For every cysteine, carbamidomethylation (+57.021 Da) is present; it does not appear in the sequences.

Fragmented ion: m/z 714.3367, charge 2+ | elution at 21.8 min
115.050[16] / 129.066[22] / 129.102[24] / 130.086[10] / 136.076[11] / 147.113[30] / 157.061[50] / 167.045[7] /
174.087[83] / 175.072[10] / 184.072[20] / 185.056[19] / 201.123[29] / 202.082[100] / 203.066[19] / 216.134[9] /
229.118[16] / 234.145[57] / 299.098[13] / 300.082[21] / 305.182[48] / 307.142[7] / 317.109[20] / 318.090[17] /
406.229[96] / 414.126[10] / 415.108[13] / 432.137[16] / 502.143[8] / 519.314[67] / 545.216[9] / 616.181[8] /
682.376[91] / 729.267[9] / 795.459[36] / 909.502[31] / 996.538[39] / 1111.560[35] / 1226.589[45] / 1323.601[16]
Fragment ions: 147.11: y1+; 234.15: y2+; 305.18: y3+; 406.23: y4+; 519.31: y5+; 682.38: y6+; 795.46: y7+; 909.50: y8+; 996.54: y9+; 1111.56: y10+; 1226.59: y11+; 202.08: b2+; 317.11: b3+; 432.14: b4+; 129.10: y1-H2O+; 130.09: y1-NH3+; 216.13: y2-H2O+; 184.07: b2-H2O+; 185.06: b2-NH3+; 299.10: b3-H2O+; 300.08: b3-NH3+; 414.13: b4-H2O+; 415.11: b4-NH3+; 502.14: b5-NH3+; 616.18: b6-NH3+; 729.27: b7-NH3+; 174.09: a2+; 175.07: int. SD-CO; 203.07: int. SD; 318.09: int. SDD; 136.08: Imm-Y
Candidate peptides: {"NSDDSNLYLTASK": 0.99}
PTMs: none | Formula: C59H94N16O25 | Calculated monoisotopic mass: 1426.6576 Da | Precursor error: +0.9 ppm | Bond coverage: 11 of 12 | From protein: Ras-related protein Rab-34 (RAB34, Q9BZG1) | Location: 240-252 | Taxon: Homo sapiens | Order not fixed by the main ion series: N1-S2

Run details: Organism(s): Homo sapiens. Sample conditions: run type: fraction series; strain: Hep3B; material: cells; health: hepatocellular carcinoma; method: Q Exactive, data-dependent LC-MS/MS; fraction: fraction 19. The method of fragmentation was HCD.